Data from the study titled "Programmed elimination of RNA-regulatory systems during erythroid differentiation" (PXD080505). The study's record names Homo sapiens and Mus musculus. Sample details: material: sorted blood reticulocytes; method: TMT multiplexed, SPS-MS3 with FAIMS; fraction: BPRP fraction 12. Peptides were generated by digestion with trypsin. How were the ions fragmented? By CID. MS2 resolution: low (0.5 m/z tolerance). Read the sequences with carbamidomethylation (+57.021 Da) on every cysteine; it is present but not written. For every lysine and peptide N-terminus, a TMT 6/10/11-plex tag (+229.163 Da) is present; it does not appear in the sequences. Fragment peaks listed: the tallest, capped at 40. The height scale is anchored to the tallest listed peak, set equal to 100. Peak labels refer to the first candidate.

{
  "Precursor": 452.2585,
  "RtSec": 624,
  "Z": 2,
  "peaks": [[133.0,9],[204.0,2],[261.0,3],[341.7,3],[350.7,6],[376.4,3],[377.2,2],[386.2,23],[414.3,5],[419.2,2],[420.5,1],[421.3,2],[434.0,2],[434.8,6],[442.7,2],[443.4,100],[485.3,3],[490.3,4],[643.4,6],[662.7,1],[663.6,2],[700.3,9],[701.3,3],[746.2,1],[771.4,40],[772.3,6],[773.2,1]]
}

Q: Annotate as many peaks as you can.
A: y1 at 133.0 | y2 at 204.0 | y3 at 261.0 | a2 at 386.2 | b2 at 414.3 | y5 at 419.2 | parent-18^2 at 443.4 | b3 at 485.3 | y6 at 490.3 | b5 at 643.4 | b6 at 700.3 | b6 M+1 at 701.3 | b7 at 771.4 | b7 M+1 at 772.3

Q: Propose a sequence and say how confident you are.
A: AIAGTGAN - very high

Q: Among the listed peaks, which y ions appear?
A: y1, y2, y3, y5 and y6.

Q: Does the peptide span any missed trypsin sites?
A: Count: 0.

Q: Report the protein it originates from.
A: T-complex protein 1 subunit theta (Cct8, P42932, Mus musculus), residues 282 to 289; the same sequence is also encoded elsewhere (other genes: 1).